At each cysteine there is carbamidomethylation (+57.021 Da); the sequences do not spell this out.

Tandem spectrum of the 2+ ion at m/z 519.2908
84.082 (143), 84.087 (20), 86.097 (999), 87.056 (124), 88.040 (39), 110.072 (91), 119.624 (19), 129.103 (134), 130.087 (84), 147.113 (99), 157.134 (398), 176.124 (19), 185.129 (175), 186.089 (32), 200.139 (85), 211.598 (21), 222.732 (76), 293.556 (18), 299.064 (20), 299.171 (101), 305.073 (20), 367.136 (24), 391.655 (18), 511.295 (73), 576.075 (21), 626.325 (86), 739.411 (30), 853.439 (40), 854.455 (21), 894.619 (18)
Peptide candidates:
* LANLDHNLK: 0.99
Calculated mass: 1036.5665 Da
Share of listed intensity explained: 86%
Bonds covered: 5 of 8
Neutral mass: 1036.567 Da
Peak annotations:
* 147.113 = y1
* 511.295 = y4
* 626.325 = y5
* 739.411 = y6
* 185.129 = b2
* 299.171 = b3
* 129.103 = y1-H2O
* 130.087 = y1-NH3
* 157.134 = a2
* 186.089 = int. AN
* 367.136 = int. DHN
* 84.082 = imm. K-NH3
* 86.097 = imm. L/I
* 87.056 = imm. N
* 88.040 = imm. D
* 110.072 = imm. H

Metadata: Material from Sordaria macrospora was analysed. Proximity labeling (BioID) with a smaller miniTurboID biotin ligase was tested in the filamentous fungus Sordaria macrospora, using the STRIPAK interactor SCI1 as bait. Strains expressing SCI1-TurboID, SCI1-miniTurboID (complementing a sci1 deletion) or free TurboID (control) were grown in three biological replicates, and biotinylated proteins were enriched and identified by label-free LC-MS. Sample details: material: mycelium, biotin affinity-enriched proteins; medium: Biomalt maize medium. Digestion of the proteins employed trypsin. MS/MS acquired on Q Exactive HF. Processing: isotope clusters collapsed and converted to charge 1; other peaks left as measured.